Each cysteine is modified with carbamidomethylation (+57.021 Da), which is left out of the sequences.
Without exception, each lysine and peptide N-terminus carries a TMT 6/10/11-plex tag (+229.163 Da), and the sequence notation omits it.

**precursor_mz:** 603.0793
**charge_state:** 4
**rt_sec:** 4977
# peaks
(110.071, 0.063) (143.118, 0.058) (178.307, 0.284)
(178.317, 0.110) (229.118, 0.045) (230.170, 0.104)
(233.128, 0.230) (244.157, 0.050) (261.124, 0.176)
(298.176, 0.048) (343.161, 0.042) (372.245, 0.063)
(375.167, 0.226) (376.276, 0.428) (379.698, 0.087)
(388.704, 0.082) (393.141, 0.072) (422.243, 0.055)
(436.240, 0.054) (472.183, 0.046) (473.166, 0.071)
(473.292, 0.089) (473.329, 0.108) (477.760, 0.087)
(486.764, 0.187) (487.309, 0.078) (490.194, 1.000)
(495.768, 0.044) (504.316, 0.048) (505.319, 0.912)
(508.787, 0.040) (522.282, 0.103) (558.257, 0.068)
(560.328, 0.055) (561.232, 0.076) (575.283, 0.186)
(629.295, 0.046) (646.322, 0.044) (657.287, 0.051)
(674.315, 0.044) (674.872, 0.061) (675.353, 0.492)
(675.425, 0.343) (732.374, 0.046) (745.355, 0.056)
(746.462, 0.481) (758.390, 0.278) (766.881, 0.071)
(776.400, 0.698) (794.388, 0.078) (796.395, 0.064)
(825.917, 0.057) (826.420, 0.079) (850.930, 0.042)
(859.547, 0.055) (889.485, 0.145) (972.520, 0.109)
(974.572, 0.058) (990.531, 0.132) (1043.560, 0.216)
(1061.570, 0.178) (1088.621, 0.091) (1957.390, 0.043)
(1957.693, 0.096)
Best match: AATSDTLTAPYNDIAAVEK
Confidence in the match: 99%
Modifications: only the fixed ones
Theoretical neutral mass: 2408.2841 Da
Intensity explained: 72%
Cleavages seen: 15 of 18
Observed mass: 2408.288 Da
Matched peaks: internal DI 229.118 | intact tag 230.170 | internal PY-CO 233.128 | y2-H2O 2+ 244.157 | internal PY 261.124 | internal NDI 343.161 | b2 372.245 | internal PYN 375.167 | y1 376.276 | internal YND 393.141 | b3 473.292 | y2-H2O 487.309 | internal PYND 490.194 | y2 505.319 | b4 560.328 | internal PYNDIA 674.315 | y10 2+ 674.872 | b5 675.353 | y4 675.425 | y5 746.462 | b6-H2O 758.390 | b6 776.400 | y6 859.547 | b7 889.485 | b8-H2O 972.520 | y7 974.572 | b8 990.531 | b9-H2O 1043.560 | b9 1061.570 | y8 1088.621

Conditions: The material is from Arabidopsis thaliana. The sample: strain: Col-4; material: seedlings; genotype: wild type; medium: half-strength Murashige and Skoog, 1% sucrose, agar; fraction: 5. Protein cleavage by trypsin. Mass spectrometer Orbitrap Fusion Lumos, fragmentation HCD.